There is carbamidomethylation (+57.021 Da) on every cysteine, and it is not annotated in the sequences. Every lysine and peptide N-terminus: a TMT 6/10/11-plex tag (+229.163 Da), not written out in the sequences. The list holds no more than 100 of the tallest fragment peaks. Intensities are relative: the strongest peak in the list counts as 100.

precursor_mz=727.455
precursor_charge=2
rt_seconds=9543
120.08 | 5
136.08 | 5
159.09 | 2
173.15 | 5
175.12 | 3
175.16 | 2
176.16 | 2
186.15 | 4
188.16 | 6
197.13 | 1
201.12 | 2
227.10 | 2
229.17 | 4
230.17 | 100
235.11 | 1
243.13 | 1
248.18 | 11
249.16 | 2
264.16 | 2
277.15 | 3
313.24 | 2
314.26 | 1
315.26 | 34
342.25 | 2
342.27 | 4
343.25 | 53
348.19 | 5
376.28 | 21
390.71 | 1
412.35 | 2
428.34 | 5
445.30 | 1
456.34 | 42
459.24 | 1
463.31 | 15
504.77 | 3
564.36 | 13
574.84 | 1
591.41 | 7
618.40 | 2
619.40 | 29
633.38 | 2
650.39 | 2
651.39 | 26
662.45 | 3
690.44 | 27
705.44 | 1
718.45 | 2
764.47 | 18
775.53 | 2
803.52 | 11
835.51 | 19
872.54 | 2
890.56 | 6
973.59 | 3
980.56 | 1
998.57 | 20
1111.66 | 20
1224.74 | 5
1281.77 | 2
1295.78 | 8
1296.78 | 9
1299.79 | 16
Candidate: ILYALSTSK (99%)
Molecular formula: C62[13C]8H118N12[15N]2O18
Calculated mass: 1452.8958 Da
Share of listed intensity explained: 82%
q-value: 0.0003
From protein: Endoplasmic reticulum aminopeptidase 2 (ERAP2, Q6P179)
Position in protein: 824-832
Order taken from the database: none
What each peak is: 376.28: y1, 463.31: y2, 564.36: y3, 651.39: y4, 764.47: y5, 835.51: y6, 998.57: y7, 1111.66: y8, 343.25: b1, 456.34: b2, 619.40: b3, 690.44: b4, 803.52: b5, 890.56: b6, 445.30: y2-H2O, 633.38: y4-H2O, 980.56: y7-H2O, 872.54: b6-H2O, 973.59: b7-H2O, 315.26: a1, 428.34: a2, 591.41: a3, 662.45: a4, 775.53: a5, 718.45: prec-H2O++, 201.12: int LS, 235.11: int YA, 249.16: int LY-CO, 277.15: int LY, 348.19: int LYA, 136.08: immonium Y, 230.17: whole tag

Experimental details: Organism of origin: Homo sapiens. Recorded for this sample: material: lung tissue; clinical group: never-smoker lung adenocarcinoma without EGFR or ALK alteration; extract: tryptic peptides, high-pH reversed-phase fraction, global proteome; fraction: 12. Proteins were cut into peptides with trypsin. Instrument = Q Exactive; fragmentation = HCD.